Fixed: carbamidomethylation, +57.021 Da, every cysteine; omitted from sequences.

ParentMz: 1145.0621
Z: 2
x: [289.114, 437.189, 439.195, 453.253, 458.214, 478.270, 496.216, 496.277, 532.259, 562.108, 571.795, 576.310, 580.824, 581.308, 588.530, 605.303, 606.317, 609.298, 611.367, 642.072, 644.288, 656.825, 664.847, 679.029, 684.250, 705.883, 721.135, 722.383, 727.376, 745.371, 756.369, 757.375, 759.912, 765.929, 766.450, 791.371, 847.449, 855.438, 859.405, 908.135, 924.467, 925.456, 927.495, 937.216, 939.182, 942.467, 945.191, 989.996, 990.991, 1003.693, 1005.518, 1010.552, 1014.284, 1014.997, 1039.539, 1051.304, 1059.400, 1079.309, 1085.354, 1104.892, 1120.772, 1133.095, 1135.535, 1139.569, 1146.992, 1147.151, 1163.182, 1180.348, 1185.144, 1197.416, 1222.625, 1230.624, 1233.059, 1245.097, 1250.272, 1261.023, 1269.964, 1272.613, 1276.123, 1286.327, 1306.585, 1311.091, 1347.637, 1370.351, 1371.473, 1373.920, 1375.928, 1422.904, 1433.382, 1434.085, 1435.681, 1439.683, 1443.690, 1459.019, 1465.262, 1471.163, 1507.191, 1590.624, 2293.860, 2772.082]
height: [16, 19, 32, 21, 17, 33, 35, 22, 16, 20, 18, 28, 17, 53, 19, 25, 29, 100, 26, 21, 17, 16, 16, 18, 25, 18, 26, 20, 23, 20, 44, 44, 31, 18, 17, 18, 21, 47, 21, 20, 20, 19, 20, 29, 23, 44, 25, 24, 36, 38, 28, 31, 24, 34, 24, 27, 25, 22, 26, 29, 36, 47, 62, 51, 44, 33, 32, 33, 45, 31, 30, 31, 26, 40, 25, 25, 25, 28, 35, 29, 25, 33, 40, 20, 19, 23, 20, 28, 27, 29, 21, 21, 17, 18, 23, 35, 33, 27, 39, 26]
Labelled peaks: 1347.64 is y11, 990.00 is y17 2+, 439.20 is b3, 496.22 is b4, 609.30 is b5, 756.37 is b6, 855.44 is b7, 942.47 is b8, 924.47 is b8-H2O, 581.31 is a5
Possible sequences:
* FYQGIFVSPFLTETGEYYK | good
Modified residues: none
Elemental formula: C112H153N21O31
Monoisotopic mass: 2288.1041 Da
Precursor error: +2.4 ppm
Share of listed intensity explained: 16%
Bond coverage: 7 of 18
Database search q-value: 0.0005
Order not shown by the fragments: F1-Y2, P9-K19

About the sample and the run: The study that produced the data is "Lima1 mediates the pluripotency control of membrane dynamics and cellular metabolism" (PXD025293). Derived from Mus musculus. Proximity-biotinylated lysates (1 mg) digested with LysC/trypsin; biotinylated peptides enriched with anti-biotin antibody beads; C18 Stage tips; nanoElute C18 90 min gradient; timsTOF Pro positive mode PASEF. Conditions of this sample: treatment: proximity-dependent biotinylation of Lima1 interactors; extract: anti-biotin antibody enrichment of biotinylated peptides. Digestion was done with trypsin. The instrument in this experiment was timsTOF Pro. Fragments with a clear isotope pattern were recalculated as singly charged ions.